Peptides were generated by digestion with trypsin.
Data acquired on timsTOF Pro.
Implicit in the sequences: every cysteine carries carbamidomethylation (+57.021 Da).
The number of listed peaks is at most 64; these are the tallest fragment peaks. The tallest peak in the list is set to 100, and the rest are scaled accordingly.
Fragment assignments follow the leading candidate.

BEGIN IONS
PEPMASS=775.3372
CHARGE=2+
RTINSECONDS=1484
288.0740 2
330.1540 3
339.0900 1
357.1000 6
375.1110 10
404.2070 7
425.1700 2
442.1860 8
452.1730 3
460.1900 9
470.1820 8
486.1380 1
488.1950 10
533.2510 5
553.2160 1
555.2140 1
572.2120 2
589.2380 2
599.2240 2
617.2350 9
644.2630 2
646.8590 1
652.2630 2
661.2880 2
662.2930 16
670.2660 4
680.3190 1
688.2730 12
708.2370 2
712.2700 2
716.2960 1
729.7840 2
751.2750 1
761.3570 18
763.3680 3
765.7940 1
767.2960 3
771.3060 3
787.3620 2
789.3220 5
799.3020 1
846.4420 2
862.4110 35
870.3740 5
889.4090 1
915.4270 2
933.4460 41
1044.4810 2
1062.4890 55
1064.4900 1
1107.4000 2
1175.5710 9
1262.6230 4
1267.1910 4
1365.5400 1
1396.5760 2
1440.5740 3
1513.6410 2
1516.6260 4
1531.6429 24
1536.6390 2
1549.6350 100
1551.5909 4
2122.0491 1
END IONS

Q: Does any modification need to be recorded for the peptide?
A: The answer is no.

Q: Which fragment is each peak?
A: 1062.4890: y10, 933.4460: y9, 862.4110: y8, 761.3570: y7, 662.2930: y6, 688.2730: b7, 375.1110: b4, 488.1950: b5, 617.2350: b6, 1175.5710: y11, 470.1820: b5-H2O, 404.2070: y4, 357.1000: b4-H2O, 533.2510: y5, 789.3220: b8, 870.3740: b9-H2O, 670.2660: b7-H2O, 771.3060: b8-H2O, 1044.4810: y10-H2O, 915.4270: y9-H2O, 599.2240: b6-H2O, 589.2380: a6, 680.3190: y13-H2O^2

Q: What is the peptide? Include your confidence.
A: DGDSIEATVEEGAEK - 0.99

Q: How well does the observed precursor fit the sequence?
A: Computed m/z 775.3468, giving -12.4 ppm error.